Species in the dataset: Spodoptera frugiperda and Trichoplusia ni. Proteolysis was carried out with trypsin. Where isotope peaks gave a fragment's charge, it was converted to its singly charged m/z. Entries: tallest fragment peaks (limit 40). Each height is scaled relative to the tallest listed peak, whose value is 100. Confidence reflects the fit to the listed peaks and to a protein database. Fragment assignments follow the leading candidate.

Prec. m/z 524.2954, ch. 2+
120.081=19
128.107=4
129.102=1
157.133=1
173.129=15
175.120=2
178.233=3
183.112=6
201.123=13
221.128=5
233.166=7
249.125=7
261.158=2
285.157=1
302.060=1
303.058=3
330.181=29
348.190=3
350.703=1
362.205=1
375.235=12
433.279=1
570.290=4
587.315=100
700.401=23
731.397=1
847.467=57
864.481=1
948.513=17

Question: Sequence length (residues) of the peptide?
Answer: Number of residues: 9.

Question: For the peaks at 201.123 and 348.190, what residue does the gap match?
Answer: Gap: 147.067 | Match: phenylalanine (F) | Residue mass: 147.068

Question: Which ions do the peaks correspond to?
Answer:
175.120  y1
375.235  y3
587.315  y5
700.401  y6
350.703  y6^2
847.467  y7
948.513  y8
201.123  b2
348.190  b3
570.290  y5-17
285.157  y5-18^2
183.112  b2-18
330.181  b3-18
173.129  a2
221.128  TF-28 internal
233.166  FL-28 internal
249.125  TF internal
261.158  FL internal
362.205  TFL internal
120.081  imm. F

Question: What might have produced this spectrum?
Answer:
  VTFLPDTVR (prob. 99%)

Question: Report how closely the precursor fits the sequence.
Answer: A theoretical m/z of 524.2953 puts the error at +0.2 ppm.

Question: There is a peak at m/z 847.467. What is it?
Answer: m/z 847.467 is assigned as y7, that is, the last 7 residues (FLPDTVR), charge 1+.